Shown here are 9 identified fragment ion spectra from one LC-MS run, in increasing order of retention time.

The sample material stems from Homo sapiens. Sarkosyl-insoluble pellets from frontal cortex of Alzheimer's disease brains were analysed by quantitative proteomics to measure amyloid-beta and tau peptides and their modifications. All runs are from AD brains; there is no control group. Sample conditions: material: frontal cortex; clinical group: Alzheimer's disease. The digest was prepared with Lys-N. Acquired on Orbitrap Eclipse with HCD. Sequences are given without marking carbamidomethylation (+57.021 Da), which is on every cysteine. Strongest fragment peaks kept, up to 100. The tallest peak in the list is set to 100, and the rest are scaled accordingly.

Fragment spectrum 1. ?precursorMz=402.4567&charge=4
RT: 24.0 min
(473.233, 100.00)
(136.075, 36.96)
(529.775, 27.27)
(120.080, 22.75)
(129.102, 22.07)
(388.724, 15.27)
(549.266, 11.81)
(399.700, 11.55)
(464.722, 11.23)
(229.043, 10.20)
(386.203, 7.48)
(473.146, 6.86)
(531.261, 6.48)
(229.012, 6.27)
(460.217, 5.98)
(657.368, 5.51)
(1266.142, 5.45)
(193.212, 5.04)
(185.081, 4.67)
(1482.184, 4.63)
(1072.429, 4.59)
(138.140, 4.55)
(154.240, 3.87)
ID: KAGEYIFERGSRHG
Chance of being right: 90%
Monoisotopic mass: 1605.8012 Da
Explained intensity: 69%
Precursor neutral mass: 1605.798 Da
Stretches of unproven order: K1-E4, E8-G14
Matched peaks: 399.700 [y7 2+], 473.233 [y8 2+ +F], 529.775 [y9 2+ +I], 386.203 [b4], 549.266 [b5 +Y], 464.722 [y8-NH3 2+], 120.080 [b3-H2O 2+], 531.261 [b5-H2O], 136.075 [Imm-Y]

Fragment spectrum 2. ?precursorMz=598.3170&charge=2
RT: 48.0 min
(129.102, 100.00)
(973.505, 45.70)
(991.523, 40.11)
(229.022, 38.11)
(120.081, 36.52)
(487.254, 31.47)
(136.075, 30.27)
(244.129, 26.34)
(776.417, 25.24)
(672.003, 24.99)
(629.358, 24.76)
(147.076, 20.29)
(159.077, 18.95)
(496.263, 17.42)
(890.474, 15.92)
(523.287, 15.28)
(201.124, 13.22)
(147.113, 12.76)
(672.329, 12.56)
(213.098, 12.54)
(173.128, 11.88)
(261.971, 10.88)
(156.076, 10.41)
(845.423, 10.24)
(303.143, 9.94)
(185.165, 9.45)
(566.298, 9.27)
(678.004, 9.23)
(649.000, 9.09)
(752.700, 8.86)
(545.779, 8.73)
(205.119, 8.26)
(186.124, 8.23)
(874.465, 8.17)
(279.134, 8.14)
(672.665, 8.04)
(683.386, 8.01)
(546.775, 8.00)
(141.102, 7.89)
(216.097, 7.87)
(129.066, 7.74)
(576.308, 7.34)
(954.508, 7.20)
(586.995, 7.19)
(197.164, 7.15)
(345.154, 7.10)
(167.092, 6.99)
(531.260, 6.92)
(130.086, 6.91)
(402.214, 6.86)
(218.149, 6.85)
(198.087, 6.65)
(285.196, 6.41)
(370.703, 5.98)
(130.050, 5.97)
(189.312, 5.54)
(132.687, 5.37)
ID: KTGTLQFNTVS
Chance of being right: 90%
Monoisotopic mass: 1194.6245 Da
Explained intensity: 29%
Precursor neutral mass: 1194.619 Da
Stretches of unproven order: K1-Q6, V10-S11
Matched peaks: 205.119 [y2 +VS], 629.358 [b6], 776.417 [b7 +F], 890.474 [b8 +N], 991.523 [b9 +T], 496.263 [b9 2+], 973.505 [b9-H2O], 487.254 [b9-H2O 2+], 120.081 [Imm-F]

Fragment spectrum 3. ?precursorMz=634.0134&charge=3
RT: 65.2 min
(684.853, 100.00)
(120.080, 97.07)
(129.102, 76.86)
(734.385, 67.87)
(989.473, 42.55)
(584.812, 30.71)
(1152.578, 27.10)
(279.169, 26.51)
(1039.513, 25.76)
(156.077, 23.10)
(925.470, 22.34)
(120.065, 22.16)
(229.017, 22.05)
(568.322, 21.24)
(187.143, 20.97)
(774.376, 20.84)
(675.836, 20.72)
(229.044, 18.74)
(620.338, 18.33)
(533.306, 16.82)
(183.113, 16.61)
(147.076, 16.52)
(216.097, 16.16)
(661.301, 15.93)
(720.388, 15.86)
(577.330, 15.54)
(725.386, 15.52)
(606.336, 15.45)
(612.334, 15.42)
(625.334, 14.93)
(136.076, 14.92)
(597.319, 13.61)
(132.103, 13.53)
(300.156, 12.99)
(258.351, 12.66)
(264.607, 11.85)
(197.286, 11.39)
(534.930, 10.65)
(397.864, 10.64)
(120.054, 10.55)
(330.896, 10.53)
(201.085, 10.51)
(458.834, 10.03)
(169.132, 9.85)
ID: KAESPVKEEAVAEVVTIT
Chance of being right: 90%
Monoisotopic mass: 1899.0201 Da
Explained intensity: 27%
Precursor neutral mass: 1899.018 Da
Stretches of unproven order: K1-V6, K7-V11, A12-E13, V15-I17
Matched peaks: 120.065 [y1 +T], 612.334 [b6], 584.812 [b11 2+], 684.853 [b13 2+ +AE], 734.385 [b14 2+ +V], 183.113 [b2-NH3], 725.386 [b14-H2O 2+], 300.156 [internal-EAV]

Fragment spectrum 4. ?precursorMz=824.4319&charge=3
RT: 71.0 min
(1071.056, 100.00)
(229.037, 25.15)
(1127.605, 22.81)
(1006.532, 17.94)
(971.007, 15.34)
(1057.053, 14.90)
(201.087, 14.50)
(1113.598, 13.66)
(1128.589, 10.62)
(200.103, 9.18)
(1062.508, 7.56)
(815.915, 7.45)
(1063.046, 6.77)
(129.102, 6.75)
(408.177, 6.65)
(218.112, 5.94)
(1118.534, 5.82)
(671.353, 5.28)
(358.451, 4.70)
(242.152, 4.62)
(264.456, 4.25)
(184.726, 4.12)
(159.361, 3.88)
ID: KRSIQEELQQLRQSSEAEIQA
Chance of being right: 90%
Monoisotopic mass: 2470.2776 Da
Explained intensity: 62%
Precursor neutral mass: 2470.274 Da
Stretches of unproven order: K1-L11, R12-E16, Q20-A21
Matched peaks: 218.112 [y2 +QA], 1118.534 [y10], 971.007 [b16 2+], 1006.532 [b17 2+ +A], 1071.056 [b18 2+ +E], 1127.605 [b19 2+ +I], 200.103 [y2-H2O], 201.087 [y2-NH3], 671.353 [y12-H2O 2+]

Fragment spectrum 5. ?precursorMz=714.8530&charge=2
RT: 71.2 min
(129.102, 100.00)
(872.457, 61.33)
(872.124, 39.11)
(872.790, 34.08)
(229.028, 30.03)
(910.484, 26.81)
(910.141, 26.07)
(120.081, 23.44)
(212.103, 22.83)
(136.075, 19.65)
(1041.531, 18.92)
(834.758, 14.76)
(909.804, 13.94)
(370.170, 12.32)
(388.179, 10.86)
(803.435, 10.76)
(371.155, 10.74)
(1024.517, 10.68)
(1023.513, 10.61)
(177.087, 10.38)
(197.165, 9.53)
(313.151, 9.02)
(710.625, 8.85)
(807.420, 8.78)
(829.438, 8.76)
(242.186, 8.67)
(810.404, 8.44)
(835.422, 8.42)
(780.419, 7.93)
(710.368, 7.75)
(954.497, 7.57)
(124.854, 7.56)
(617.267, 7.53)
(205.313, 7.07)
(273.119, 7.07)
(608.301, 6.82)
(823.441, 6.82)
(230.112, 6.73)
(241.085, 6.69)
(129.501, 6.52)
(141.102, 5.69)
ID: KLTFDTTFSPNTG
Chance of being right: 90%
Monoisotopic mass: 1427.6933 Da
Explained intensity: 22%
Precursor neutral mass: 1427.691 Da
Stretches of unproven order: K1-L2, T3-T7, P10-N11, T12-G13
Matched peaks: 177.087 [y2 +TG], 388.179 [y4 +PN], 242.186 [b2 +KL], 807.420 [b7], 954.497 [b8 +F], 1041.531 [b9 +S], 273.119 [y3-H2O], 370.170 [y4-H2O], 371.155 [y4-NH3], 1023.513 [b9-H2O], 1024.517 [b9-NH3], 313.151 [internal-PNT], 120.081 [Imm-F]

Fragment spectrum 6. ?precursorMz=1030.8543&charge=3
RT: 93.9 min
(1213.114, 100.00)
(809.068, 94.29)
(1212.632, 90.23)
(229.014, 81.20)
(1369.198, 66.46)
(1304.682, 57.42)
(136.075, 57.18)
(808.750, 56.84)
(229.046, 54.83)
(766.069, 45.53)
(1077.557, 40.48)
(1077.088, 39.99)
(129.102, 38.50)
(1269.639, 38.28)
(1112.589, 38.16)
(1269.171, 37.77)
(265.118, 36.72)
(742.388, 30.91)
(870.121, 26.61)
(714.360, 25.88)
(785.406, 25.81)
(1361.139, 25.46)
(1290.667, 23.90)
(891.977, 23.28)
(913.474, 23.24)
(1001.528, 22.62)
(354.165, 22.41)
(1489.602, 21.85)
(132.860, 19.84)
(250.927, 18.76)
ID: KEELERQAVDQIKSQEQLAAELAEYTA
Chance of being right: 90%
Monoisotopic mass: 3089.5517 Da
Explained intensity: 34%
Precursor neutral mass: 3089.541 Da
Stretches of unproven order: K1-R6, A8-Q15, E16-A19, A20-E21, Y25-A27
Matched peaks: 354.165 [y3 +YTA], 785.406 [b6], 913.474 [b7 +Q], 891.977 [b15 2+], 1112.589 [b19 2+], 1212.632 [b21 2+ +AE], 1269.171 [b22 2+ +L], 1304.682 [b23 2+ +A], 1369.198 [b24 2+ +E], 136.075 [Imm-Y]

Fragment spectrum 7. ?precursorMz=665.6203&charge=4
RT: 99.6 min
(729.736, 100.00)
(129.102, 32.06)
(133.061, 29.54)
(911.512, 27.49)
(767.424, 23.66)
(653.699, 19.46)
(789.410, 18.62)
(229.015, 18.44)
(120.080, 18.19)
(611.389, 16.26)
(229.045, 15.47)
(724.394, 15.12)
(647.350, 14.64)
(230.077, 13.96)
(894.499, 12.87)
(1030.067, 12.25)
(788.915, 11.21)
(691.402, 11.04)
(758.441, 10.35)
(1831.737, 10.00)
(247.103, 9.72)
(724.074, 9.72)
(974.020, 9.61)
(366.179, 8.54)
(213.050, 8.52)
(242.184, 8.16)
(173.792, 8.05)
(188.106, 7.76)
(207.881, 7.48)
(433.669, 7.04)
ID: KLQQLPADFGRLVNLQHLDLLNN
Chance of being right: 90%
Monoisotopic mass: 2658.4606 Da
Explained intensity: 56%
Precursor neutral mass: 2658.452 Da
Stretches of unproven order: K1-L2, Q3-L5, P6-D8, F9-Q16
Matched peaks: 133.061 [y1 +N], 247.103 [y2 +N], 242.184 [b2 +KL], 611.389 [b5 +QQL], 894.499 [b8 +PAD], 911.512 [b16 2+], 653.699 [b17 3+ +H], 691.402 [b18 3+ +L], 729.736 [b19 3+ +D], 767.424 [b20 3+ +L], 230.077 [y2-NH3], 120.080 [Imm-F]

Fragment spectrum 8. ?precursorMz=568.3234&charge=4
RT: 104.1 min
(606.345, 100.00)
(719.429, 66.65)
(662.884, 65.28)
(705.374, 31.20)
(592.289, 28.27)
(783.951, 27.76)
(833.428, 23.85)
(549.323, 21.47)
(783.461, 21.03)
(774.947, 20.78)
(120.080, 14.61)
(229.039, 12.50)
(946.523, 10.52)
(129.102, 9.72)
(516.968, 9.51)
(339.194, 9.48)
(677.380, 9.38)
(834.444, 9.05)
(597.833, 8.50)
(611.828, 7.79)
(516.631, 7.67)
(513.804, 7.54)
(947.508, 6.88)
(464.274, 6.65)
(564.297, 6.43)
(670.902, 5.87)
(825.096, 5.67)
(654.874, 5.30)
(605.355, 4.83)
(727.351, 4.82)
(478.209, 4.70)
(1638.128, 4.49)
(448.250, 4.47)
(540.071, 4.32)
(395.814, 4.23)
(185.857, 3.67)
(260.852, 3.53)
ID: KVCFGIQLLNAVSRVERALP
Chance of being right: 90%
Monoisotopic mass: 2269.2729 Da
Explained intensity: 75%
Precursor neutral mass: 2269.264 Da
Stretches of unproven order: K1-G5, S13-P20
Matched peaks: 464.274 [y8 2+], 513.804 [y9 2+ +V], 549.323 [y10 2+ +A], 606.345 [y11 2+ +N], 662.884 [y12 2+ +L], 719.429 [y13 2+ +L], 783.461 [y14 2+ +Q], 592.289 [b5], 705.374 [b6 +I], 833.428 [b7 +Q], 946.523 [b8 +L], 597.833 [y11-NH3 2+], 774.947 [y14-NH3 2+], 564.297 [a5], 677.380 [a6], 478.209 [internal-CFGI], 120.080 [Imm-F]

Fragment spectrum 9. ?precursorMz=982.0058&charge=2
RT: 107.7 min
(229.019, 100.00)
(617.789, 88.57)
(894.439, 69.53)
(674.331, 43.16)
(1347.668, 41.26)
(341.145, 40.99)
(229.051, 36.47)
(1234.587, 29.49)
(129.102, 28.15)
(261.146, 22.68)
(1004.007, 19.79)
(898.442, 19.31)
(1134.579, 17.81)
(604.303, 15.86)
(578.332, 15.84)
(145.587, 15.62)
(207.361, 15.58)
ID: KAFM(ox)TADLPNELIELLE
Chance of being right: 90%
Monoisotopic mass: 1962.0020 Da
Explained intensity: 54%
Precursor neutral mass: 1961.997 Da
Stretches of unproven order: K1-L8, P9-E11, I13-L15, L16-E17
Matched peaks: 261.146 [y2 +LE], 894.439 [b8], 1234.587 [b11 +PNE], 617.789 [b11 2+], 1347.668 [b12 +L], 674.331 [b12 2+], 341.145 [internal-PNE]